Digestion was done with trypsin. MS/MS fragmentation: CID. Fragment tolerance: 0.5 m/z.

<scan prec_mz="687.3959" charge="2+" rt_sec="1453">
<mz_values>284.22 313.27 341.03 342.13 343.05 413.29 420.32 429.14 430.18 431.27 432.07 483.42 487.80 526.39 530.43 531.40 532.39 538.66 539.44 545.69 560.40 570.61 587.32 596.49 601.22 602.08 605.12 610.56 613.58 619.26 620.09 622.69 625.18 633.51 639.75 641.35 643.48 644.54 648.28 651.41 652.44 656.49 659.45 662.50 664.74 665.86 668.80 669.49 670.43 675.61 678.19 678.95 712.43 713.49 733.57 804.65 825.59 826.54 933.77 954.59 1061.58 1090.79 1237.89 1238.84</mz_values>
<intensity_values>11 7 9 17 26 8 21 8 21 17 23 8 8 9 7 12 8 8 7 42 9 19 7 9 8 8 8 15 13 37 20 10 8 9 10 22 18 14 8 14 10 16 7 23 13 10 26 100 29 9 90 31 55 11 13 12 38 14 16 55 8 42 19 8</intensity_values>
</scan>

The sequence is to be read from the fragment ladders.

Taking the precursor at m/z 687.3959 with its charge of 2+, we get a neutral mass of 1372.777 Da.

The y series goes from the C-terminus, and its starting value is water plus a proton (19.018):
y? 313.27: +294.25 = a gap that could be F + F, or F + M(+15.99), or M + Y, or M(+15.99) + M(+15.99)
y? 570.61: +257.34 = a gap that could be A + W, or C(+57.02) + P, or E + K/Q, or R + T
y? 641.35: +70.74 = A
y? 712.43: +71.08 = A
y? 825.59: +113.16 = L/I
y? 954.59: +129.00 = E
y? 1090.79: +136.20 = an unread stretch
y? 1237.89: +147.10 = F
Remainder from the last y ion to MH+: 135.89 = an unread stretch

Take a proton (1.007) as the start and read the b series from the N-terminus:
b2 284.22: +283.21 = a gap that could be P + W
b? 420.32: +136.10 = an unread stretch
b? 662.50: +242.18 = a gap that could be E + L/I, or K/Q + N
b? 733.57: +71.07 = A
b? 804.65: +71.08 = A
b? 933.77: +129.12 = E
b? 1061.58: +127.81 = K/Q
Remainder from the last b ion to MH+ minus water: 294.19 = a gap that could be F + F, or F + M(+15.99), or M + Y, or M(+15.99) + M(+15.99)

These steps get as far as <gap 135.89>F<gap 136.10>ELAAE(K/Q)<gap 294.25>, leaving the gaps open. Each L may be isoleucine.

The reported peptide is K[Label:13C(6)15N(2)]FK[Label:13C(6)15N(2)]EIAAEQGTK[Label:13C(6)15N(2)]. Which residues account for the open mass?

K[Label:13C(6)15N(2)] accounts for the 135.89 gap (calc. 136.109).
K[Label:13C(6)15N(2)] accounts for the 136.10 gap (calc. 136.109).
GTK[Label:13C(6)15N(2)] accounts for the 294.25 gap (calc. 294.178).
Whole peptide: calculated 1372.778 Da, measured 1372.777.

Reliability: secure
Matched peaks:
  284.22 b2
  313.27 y3
  413.29 y8++
  420.32 b3
  531.40 b4-H2O
  545.69 y10++
  570.61 y5
  610.56 b11++ or y11-H2O++
  619.26 y11++
  641.35 y6
  662.50 b5
  678.19 parent-H2O++
  712.43 y7
  713.49 y7 13C
  733.57 b6
  804.65 b7
  825.59 y8
  826.54 y8 13C
  933.77 b8
  954.59 y9
  1061.58 b9
  1090.79 y10
  1237.89 y11
  1238.84 y11 13C